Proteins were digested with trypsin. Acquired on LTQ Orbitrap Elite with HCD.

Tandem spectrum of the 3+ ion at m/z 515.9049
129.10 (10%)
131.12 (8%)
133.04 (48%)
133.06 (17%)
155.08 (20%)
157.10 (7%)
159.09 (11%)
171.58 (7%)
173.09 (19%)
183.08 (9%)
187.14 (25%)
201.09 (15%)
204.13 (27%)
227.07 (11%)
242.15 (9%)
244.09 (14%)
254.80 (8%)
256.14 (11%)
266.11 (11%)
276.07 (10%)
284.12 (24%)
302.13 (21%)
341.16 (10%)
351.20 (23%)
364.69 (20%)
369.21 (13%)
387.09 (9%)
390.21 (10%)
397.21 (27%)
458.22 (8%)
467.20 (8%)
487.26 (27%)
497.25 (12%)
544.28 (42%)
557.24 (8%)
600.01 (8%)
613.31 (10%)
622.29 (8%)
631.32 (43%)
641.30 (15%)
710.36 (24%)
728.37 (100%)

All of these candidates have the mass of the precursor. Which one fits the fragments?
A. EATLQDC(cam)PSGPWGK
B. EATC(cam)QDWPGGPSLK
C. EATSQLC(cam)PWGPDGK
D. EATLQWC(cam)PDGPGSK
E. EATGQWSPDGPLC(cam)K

Select A (EATLQDC(cam)PSGPWGK). The counts of b and y ions that match are 9 for A, 2 for B, 3 for C, 2 for D and 2 for E.

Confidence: near certain
Peak labels: 129.10 y1-H2O+; 133.04 imm(C(cam)); 155.08 internal GP; 159.09 imm(W); 173.09 a2+; 183.08 b2-H2O+; 201.09 b2+; 204.13 y2+; 242.15 internal LQ; 244.09 internal QD; 276.07 internal DC(cam); 284.12 b3-H2O+; 302.13 b3+; 341.16 internal GPW; 364.69 y7++; 390.21 y3+; 397.21 b4-H2O+; 458.22 internal TLQD; 487.26 y4+; 544.28 y5+; 557.24 y10-H2O++; 613.31 y6-H2O+; 631.32 y6+; 710.36 y7-H2O+; 728.37 y7+